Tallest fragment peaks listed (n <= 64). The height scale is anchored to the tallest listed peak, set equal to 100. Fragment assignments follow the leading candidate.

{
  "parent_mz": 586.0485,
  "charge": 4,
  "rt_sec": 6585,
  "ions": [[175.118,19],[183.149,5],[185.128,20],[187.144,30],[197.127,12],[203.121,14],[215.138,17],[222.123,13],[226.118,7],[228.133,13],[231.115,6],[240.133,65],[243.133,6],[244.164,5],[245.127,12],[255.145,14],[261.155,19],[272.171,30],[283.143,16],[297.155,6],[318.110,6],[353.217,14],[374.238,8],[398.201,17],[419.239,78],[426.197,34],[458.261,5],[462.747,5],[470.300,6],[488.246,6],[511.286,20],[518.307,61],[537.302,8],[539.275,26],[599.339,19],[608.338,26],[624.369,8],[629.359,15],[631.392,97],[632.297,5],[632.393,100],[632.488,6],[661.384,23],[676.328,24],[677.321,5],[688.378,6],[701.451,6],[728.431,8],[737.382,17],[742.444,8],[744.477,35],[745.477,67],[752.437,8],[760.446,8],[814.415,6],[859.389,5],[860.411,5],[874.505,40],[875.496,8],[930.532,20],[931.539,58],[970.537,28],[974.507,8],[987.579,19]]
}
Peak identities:
y2 +NK 261.155
y3 +L 374.238
y4 +Y 537.302
y5 +A 608.338
y6 +E 737.382
b2 +LE 243.133
b4 +KV 470.300
b5 +E 599.339
b3-H2O 353.217
a2 215.138
Peptide: LEKVEPFKNDQEFEAYLNK - 90%
Mods: none
Molecular formula: C107H161N25O34
Calculated mass: 2340.1638 Da
Mass error: +0.5 ppm
Backbone bonds with an ion: 8 of 18
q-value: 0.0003
Taxon: Saccharomyces cerevisiae
Order taken from the database: L1-E2, K3-V4, P6-F13, N18-K19

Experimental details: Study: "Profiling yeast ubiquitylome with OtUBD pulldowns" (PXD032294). Sampled organism(s): Saccharomyces cerevisiae. The sample: material: whole cell lysate, affinity pulldown eluate; medium: YPD; time: mid-exponential phase. The protease here was trypsin. Measurements were performed with Q Exactive as the instrument.